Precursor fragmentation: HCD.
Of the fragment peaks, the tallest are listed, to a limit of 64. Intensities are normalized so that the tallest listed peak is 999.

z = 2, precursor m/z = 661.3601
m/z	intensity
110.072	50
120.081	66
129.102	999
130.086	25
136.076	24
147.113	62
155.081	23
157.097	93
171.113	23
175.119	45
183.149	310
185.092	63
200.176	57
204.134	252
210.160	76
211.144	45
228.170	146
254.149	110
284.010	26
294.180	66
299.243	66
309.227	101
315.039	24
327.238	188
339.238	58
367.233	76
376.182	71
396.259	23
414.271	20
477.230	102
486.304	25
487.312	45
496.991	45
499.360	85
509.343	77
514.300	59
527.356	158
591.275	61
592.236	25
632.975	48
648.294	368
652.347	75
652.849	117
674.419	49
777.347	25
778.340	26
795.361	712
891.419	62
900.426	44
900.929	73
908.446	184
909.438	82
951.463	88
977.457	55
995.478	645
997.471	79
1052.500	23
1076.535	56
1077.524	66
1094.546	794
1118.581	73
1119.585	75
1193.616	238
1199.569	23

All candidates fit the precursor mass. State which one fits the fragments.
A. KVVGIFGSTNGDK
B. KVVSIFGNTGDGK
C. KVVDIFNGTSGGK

The answer is KVVSIFGNTGDGK, option B.

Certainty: 99%
Annotation: F immonium 120.081, y1-H2O 129.102, y1-NH3 130.086, y1 147.113, a2 200.176, y2 204.134, b2-H2O 210.160, b2-NH3 211.144, b2 228.170, a3 299.243, b3-H2O 309.227, b3 327.238, y4 376.182, b4-H2O 396.259, b4 414.271, y5 477.230, a5 499.360, b5-H2O 509.343, b5 527.356, y6 591.275, y7 648.294, precursor-H2O++ 652.347, precursor-NH3++ 652.849, b6 674.419, y8-H2O 777.347, y8-NH3 778.340, y8 795.361, y9-NH3 891.419, y9 908.446, y10 995.478, y11-H2O 1076.535, y11-NH3 1077.524, y11 1094.546, b11 1118.581, b11 isotope 1119.585, y12 1193.616